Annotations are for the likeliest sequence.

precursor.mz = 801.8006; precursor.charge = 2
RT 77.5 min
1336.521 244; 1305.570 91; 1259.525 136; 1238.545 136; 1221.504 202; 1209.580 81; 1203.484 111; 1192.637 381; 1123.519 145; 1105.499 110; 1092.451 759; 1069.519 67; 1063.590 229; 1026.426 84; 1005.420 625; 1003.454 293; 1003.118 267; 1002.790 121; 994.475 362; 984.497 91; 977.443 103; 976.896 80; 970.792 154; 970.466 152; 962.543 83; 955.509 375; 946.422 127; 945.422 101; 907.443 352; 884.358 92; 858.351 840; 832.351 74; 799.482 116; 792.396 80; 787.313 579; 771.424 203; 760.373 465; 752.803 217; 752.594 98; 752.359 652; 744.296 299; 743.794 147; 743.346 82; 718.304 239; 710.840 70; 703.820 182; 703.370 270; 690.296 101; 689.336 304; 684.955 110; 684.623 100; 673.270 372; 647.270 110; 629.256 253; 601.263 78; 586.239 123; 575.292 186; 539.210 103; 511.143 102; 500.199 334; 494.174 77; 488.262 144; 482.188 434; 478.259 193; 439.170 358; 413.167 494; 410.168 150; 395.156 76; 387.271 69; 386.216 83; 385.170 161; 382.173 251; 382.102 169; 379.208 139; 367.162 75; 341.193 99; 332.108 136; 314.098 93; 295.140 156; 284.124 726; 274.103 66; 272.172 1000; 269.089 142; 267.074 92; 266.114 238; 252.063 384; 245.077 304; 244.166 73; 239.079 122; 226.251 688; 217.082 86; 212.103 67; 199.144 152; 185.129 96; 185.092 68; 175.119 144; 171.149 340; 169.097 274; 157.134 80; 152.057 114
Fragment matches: b(2)-H3PO4 at 169.097, y(1) at 175.119, int(ES) at 217.082, a(2) at 239.079, int(DE) at 245.077, b(2) at 267.074, y(2) at 272.172, b(3)-H3PO4 at 284.124, int(DES-H2O) at 314.098, int(DES) at 332.108, y(3)-H3PO4 at 341.193, b(3) at 382.102, b(4)-H3PO4 at 413.167, y(3) at 439.170, y(4)-H3PO4 at 488.262, b(5)-H3PO4 at 500.199, b(4) at 511.143, y(5)-H3PO4 at 575.292, y(4) at 586.239, b(6)-H3PO4 at 647.270, y(5) at 673.270, y(6)-H3PO4 at 689.336, y(12)(2+) at 718.304, precursor-H3PO4(2+) at 752.803, y(7)-H3PO4 at 760.373, y(6) at 787.313, b(8)-H3PO4 at 832.351, y(7) at 858.351, y(8)-H3PO4 at 907.443, y(9)-H3PO4 at 994.475, y(8) at 1005.420, y(9) at 1092.451, y(10)-H3PO4 at 1123.519, y(10)-H2O at 1203.484, y(10) at 1221.504, y(11)-H3PO4 at 1238.545, y(11) at 1336.521
Shortlist:
#1 S[+79.9663]VDESFANSFS[+79.9663]PR: 99%
Calculated mass: 1601.5800 Da; Matched intensity: 51%; Neutral mass: 1601.587 Da; Order not fixed by the main ion series: none

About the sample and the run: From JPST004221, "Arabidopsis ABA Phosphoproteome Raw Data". Sample source (organism): Arabidopsis thaliana. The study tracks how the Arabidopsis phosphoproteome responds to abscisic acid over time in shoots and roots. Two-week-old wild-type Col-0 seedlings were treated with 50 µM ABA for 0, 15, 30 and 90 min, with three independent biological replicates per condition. Conditions of this sample: strain: Col-0; genotype: wild type; material: root; treatment: abscisic acid (ABA); dose: 50 µM; time: 0 min; extract: phosphopeptide enrichment (HAMMOC). Digestion of the proteins employed trypsin. MS2 spectra: HCD, acquired on Q Exactive.